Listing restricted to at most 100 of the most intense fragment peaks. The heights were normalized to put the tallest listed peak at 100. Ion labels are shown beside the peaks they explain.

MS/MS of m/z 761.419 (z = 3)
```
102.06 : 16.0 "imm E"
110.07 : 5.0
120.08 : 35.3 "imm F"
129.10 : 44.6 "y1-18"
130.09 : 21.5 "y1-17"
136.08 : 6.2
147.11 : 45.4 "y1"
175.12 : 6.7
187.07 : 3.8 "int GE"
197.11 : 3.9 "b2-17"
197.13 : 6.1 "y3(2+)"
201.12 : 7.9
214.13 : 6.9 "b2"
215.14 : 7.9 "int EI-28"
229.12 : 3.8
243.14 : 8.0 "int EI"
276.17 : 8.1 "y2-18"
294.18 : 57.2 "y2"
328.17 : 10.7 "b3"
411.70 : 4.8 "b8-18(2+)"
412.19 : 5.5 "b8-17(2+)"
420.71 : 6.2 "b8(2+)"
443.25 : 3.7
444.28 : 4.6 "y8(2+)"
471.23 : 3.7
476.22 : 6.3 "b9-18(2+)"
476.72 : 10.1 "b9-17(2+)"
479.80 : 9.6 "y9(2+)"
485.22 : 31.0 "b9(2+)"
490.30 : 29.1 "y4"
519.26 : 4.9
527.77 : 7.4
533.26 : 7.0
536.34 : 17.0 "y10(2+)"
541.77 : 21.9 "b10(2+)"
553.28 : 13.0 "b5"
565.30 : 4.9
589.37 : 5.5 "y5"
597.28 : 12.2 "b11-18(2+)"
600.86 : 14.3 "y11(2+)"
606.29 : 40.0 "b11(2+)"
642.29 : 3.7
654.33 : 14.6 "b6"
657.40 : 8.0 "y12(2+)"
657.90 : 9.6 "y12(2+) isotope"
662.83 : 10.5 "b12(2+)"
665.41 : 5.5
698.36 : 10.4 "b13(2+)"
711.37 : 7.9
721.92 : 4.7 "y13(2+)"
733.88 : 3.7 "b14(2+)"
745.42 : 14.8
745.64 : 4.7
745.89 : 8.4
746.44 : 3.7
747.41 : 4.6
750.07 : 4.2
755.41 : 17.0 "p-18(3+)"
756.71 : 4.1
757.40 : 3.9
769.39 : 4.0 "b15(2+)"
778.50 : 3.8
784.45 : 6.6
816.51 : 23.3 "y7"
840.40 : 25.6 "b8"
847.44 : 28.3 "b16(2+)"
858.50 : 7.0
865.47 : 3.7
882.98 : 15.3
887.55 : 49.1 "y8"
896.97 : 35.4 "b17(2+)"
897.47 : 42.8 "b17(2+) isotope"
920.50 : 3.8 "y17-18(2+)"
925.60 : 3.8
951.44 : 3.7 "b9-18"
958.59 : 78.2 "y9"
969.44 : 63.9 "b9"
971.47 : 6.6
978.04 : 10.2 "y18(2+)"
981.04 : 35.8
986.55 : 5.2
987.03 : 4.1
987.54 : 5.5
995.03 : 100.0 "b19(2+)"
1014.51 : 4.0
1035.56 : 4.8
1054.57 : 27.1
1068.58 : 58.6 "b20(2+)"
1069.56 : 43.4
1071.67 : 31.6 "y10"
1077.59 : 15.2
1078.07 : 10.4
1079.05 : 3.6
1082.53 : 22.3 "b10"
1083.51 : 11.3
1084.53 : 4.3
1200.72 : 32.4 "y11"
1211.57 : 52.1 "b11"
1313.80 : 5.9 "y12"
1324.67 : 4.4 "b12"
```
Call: GRNPQTGEEIEIAAARVPVFK, 99%
Mods: none | Chemical formula: C100H164N30O31 | Share of listed intensity explained: 78% | Cleavages seen: 17 of 20 | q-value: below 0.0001 | Neutral mass: 2281.235 Da | Stretches of unproven order: G1-R2, P4-Q5, G7-E8

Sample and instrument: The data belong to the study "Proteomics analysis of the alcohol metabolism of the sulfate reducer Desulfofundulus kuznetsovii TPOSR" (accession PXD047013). Sample organism: Desulfofundulus sp. TPOSR. Sample details: strain: TPOSR (DSM 110707); genome: GCF_011393055.1; material: cells; treatment: lactate (20 mM) as electron donor; time: mid-exponential phase. Proteins were subjected to digestion with trypsin. The spectra come from Orbitrap Exploris 480, and fragmentation was by HCD.